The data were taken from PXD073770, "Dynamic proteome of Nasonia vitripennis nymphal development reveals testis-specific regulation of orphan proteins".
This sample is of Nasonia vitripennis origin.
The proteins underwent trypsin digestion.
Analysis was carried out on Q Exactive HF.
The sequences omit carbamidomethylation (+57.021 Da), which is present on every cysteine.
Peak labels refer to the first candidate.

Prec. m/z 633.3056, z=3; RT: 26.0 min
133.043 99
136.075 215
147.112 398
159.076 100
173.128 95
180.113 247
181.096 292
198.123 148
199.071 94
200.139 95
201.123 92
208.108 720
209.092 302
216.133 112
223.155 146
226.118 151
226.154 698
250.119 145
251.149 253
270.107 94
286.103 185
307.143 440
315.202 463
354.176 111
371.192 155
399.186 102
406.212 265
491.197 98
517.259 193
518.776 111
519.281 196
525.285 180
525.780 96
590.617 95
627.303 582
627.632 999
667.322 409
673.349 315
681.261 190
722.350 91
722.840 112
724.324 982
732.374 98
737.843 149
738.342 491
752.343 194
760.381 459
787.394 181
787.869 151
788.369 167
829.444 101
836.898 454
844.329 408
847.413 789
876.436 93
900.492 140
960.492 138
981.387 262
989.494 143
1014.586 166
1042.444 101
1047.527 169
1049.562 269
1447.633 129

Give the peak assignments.
147.112	y1
307.143	y2
406.212	y3
681.261	y5
844.329	y6
981.387	y7
491.197	y7^2
1447.633	y11
724.324	y11^2
788.369	y12^2
836.898	y13^2
590.617	y14^3
226.118	b2
208.108	b2-H2O
209.092	b2-NH3
900.492	b8-NH3
519.281	b9-NH3^2
737.843	b12-H2O^2
738.342	b12-NH3^2
787.869	b13-NH3^2
198.123	a2
627.303	precursor-H2O^3
627.632	precursor-NH3^3
223.155	int LH-CO
226.154	int PK
251.149	int LH
354.176	int PQQ
133.043	imm. C(cam)
136.075	imm. Y

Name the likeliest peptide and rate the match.
* QPPKPQQLHYCDVCK, secure, 99%
Likely also present: ESSLSSGVSDPAK [z=2] - y3 315.202, y5 517.259, y7 673.349, y8 760.381, y9 847.413, y10 960.492, y11 1047.527